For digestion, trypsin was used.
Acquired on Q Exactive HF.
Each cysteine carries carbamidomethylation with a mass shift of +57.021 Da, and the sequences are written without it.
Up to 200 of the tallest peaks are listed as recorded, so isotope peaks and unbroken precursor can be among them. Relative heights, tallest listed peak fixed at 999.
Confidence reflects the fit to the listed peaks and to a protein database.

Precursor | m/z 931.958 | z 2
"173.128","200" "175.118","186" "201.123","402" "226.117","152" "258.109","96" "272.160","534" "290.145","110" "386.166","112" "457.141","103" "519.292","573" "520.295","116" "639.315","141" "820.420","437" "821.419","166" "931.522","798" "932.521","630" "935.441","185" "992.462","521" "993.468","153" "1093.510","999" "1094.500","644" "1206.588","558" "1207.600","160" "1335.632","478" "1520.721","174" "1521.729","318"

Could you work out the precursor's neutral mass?
Subtract 1.00728 from the m/z and multiply the result by 2: 1861.901 Da.

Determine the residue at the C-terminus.
Arginine, written R.

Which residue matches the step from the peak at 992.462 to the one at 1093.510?
The gap amounts to 101.048; the matching residue is threonine (T) at residue mass 101.048.

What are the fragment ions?
173.128 is a2 | 175.118 is y1 | 201.123 is b2 | 258.109 is int QE | 272.160 is b3 | 290.145 is y2 | 386.166 is int AGQE | 820.420 is y7 | 821.419 is y7 M+1 | 935.441 is y8 | 992.462 is y9 | 993.468 is y9 M+1 | 1093.510 is y10 | 1206.588 is y11 | 1207.600 is y11 M+1 | 1335.632 is y12 | 1520.721 is y14 | 1521.729 is y14 M+1

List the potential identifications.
{"SLAAGQEITGDTSTLQDR": "almost certain, 99%"}

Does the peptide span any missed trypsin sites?
No site was missed.